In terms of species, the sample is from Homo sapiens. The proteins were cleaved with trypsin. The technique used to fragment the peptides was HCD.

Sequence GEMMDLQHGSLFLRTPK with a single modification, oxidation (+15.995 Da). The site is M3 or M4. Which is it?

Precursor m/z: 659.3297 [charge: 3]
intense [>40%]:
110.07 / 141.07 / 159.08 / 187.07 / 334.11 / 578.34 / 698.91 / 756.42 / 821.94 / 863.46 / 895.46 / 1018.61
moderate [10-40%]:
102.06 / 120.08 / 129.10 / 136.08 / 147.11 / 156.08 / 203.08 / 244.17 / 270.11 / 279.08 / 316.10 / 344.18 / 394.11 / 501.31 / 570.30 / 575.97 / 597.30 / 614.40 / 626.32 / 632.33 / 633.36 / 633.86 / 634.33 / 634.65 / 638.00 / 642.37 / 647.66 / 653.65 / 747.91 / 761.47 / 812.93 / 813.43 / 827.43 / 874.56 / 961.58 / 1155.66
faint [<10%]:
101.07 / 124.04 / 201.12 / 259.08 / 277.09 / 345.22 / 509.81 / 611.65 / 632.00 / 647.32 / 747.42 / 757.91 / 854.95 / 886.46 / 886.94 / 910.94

Answer: M3 (GEM[Oxidation]MDLQHGSLFLRTPK). b3 at 334.11 and y14++ at 821.94 can be matched with the modification on M3, but not with it on M4.

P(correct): 0.99
Identified fragments: {"immonium Q": 101.07, "immonium E": 102.06, "immonium H": 110.07, "immonium F": 120.08, "y1-H2O": 129.10, "y1": 147.11, "a2": 159.08, "b2": 187.07, "internal-SL": 201.12, "y2": 244.17, "internal-EM[Oxidation]-H2O": 259.08, "b3-CH4SO": 270.11, "internal-EM[Oxidation]": 277.09, "internal-M[Oxidation]M": 279.08, "b3-H2O": 316.10, "b3": 334.11, "y3": 345.22, "internal-M[Oxidation]MD": 394.11, "y4": 501.31, "y9++": 509.81, "y10++": 578.34, "y15+++": 597.30, "y5": 614.40, "y11-H2O++": 633.36, "y11-NH3++": 633.86, "precursor-CH4SO+++": 638.00, "y11++": 642.37, "precursor-NH3+++": 653.65, "y12++": 698.91, "y13-H2O++": 747.42, "y13-NH3++": 747.91, "y13++": 756.42, "y6": 761.47, "y14-H2O++": 812.93, "y14-NH3++": 813.43, "y14++": 821.94, "y15-CH4SO++": 863.46, "y15-H2O++": 886.46, "y15-NH3++": 886.94, "y15++": 895.46, "y8": 961.58, "y9": 1018.61, "y10": 1155.66}